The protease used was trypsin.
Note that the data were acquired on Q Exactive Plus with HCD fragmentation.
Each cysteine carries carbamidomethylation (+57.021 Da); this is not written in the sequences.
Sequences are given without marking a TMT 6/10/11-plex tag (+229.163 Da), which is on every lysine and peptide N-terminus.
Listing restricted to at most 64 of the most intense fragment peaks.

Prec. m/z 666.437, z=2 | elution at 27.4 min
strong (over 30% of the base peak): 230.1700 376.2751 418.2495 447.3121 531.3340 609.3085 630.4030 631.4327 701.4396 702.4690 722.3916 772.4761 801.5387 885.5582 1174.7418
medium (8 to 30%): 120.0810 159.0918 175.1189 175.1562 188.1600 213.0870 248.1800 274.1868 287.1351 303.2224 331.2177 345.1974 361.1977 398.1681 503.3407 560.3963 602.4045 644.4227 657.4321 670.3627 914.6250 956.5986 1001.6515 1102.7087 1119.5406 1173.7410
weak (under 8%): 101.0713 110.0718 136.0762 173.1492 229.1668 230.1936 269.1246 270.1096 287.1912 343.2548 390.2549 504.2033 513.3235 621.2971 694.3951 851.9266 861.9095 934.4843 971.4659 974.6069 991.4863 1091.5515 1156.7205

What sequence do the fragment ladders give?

Precursor neutral mass is 1330.859 Da (m/z 666.437, charge state 2+).

Stepping through the y ions from the C-terminus, beginning from water plus a proton (19.018):
y1 376.2751: +357.2573 = K(+229.16)
y2 447.3121: +71.0370 = A
y3 560.3963: +113.0842 = L/I
y4 631.4327: +71.0364 = A
y5 702.4690: +71.0363 = A
y6 801.5387: +99.0697 = V
y7 914.6250: +113.0863 = L/I
y8 1001.6515: +87.0265 = S
Last y ion to whole peptide (MH+): 330.22 = T with the terminal +229.16

In the b series, reading runs from the N-terminus and begins at a proton (1.007):
b1 331.2177: +330.2104 = T with the terminal +229.16
b2 418.2495: +87.0318 = S
b3 531.3340: +113.0845 = L/I
b4 630.4030: +99.0690 = V
b5 701.4396: +71.0366 = A
b6 772.4761: +71.0365 = A
b7 885.5582: +113.0821 = L/I
b8 956.5986: +71.0404 = A
The gap from the last b ion to the whole peptide (MH+, less water) is 357.26, which corresponds to K(+229.16)

With a calculated mass of 1330.859 Da, TSLVAALAK is the matched peptide. The ladders do not distinguish L from I.

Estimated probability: 0.99
Explained peaks: 230.1700 (intact tag), 702.4690 (y5+), 531.3340 (b3+), 376.2751 (y1+), 630.4030 (b4+), 772.4761 (b6+), 701.4396 (b5+), 447.3121 (y2+), 418.2495 (b2+), 631.4327 (y4+), 885.5582 (b7+), 801.5387 (y6+), 560.3963 (y3+), 331.2177 (b1+), 503.3407 (a3+), 1001.6515 (y8+), 657.4321 (p-H2O++), 956.5986 (b8+), 303.2224 (a1+), 914.6250 (y7+), 602.4045 (a4+), 390.2549 (a2+), 513.3235 (b3-H2O+)